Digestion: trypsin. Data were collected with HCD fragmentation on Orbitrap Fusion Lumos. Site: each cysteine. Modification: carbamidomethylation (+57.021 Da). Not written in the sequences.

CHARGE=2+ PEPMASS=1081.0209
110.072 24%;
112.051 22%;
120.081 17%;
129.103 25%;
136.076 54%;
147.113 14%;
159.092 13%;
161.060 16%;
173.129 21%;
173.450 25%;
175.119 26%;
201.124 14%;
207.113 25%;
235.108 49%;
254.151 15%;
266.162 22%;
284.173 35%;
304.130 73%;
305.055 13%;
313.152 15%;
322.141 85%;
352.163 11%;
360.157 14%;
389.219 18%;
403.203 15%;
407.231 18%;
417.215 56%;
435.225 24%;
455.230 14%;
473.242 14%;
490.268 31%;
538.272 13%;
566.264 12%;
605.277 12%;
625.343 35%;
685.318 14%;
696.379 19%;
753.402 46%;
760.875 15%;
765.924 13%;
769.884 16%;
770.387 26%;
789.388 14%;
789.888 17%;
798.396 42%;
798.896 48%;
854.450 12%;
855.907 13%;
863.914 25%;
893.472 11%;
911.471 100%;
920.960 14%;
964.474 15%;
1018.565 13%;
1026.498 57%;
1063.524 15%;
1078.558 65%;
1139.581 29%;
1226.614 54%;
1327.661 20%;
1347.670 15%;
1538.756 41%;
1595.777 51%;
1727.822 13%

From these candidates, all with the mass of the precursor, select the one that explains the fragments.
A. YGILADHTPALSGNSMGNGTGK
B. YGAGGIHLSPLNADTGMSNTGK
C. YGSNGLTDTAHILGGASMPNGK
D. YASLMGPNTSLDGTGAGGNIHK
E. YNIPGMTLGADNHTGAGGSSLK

The answer is D, YASLMGPNTSLDGTGAGGNIHK.

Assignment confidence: 0.99
What each peak is: Imm-H at 110.072, y1-H2O+ at 129.103, Imm-Y at 136.076, y1+ at 147.113, int(SL-CO) at 173.129, int(SL) at 201.124, a2+ at 207.113, b2+ at 235.108, y2-H2O+ at 266.162, y2+ at 284.173, b3-H2O+ at 304.130, int(PNT) at 313.152, b3+ at 322.141, int(ASLM) at 403.203, a4+ at 407.231, b4-H2O+ at 417.215, b4+ at 435.225, a5+ at 538.272, b5+ at 566.264, b6-H2O+ at 605.277, y6+ at 625.343, y7+ at 696.379, y8+ at 753.402, y16-H2O++ at 760.875, y16++ at 769.884, y16++ isotope at 770.387, y17-H2O++ at 789.388, y17-NH3++ at 789.888, y17++ at 798.396, y17++ isotope at 798.896, y9+ at 854.450, y18++ at 863.914, y10+ at 911.471, y11+ at 1026.498, y12+ at 1139.581, y13+ at 1226.614, y14+ at 1327.661, y16+ at 1538.756, y17+ at 1595.777